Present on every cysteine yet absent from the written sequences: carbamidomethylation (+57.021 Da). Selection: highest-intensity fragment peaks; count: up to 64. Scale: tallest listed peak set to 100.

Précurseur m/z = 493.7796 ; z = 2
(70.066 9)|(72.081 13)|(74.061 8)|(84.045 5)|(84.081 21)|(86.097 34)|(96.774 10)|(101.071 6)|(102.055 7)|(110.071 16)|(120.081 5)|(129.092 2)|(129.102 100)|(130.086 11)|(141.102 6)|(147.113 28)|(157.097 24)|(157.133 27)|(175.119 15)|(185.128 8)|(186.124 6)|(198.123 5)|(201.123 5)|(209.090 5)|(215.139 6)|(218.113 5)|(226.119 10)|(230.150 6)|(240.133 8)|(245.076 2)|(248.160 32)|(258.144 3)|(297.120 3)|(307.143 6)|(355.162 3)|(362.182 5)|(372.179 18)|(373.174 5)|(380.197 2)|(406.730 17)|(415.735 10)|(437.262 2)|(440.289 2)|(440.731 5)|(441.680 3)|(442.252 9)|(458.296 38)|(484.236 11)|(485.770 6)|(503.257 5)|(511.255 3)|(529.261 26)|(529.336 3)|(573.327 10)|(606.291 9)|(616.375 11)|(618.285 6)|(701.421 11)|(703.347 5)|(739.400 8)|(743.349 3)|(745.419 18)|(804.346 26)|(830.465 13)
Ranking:
- GVEKDPITK [99%]
Modified residues: none
Formula: C43H75N11O15
Theoretical neutral mass: 985.5444 Da
Mass error: +0.2 ppm
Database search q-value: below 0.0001
Observed mass: 985.545 Da
Order taken from the database: G1-V2, P6-I7
What each peak is: 70.07 = imm P, 72.08 = imm V, 74.06 = imm T, 84.05 = imm E-H2O, 84.08 = imm K-NH3, 86.10 = imm L/I, 102.06 = imm E, 129.10 = a2, 130.09 = y1-NH3, 147.11 = y1, 157.10 = b2, 215.14 = internal-IT, 230.15 = y2-H2O, 248.16 = y2, 258.14 = a3, 355.16 = internal-EKD-H2O, 373.17 = internal-EKD, 406.73 = y7-H2O++, 415.74 = y7++, 440.29 = y4-H2O, 458.30 = y4, 511.26 = b5-H2O, 529.26 = b5, 573.33 = y5, 701.42 = y6, 739.40 = b7, 830.47 = y7

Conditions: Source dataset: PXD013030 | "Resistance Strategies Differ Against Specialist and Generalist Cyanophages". Sample conditions: organism: Synechococcus; treatment: cyanophage infection. Digestion protease: trypsin. Fragmentation: HCD; instrument: Q Exactive.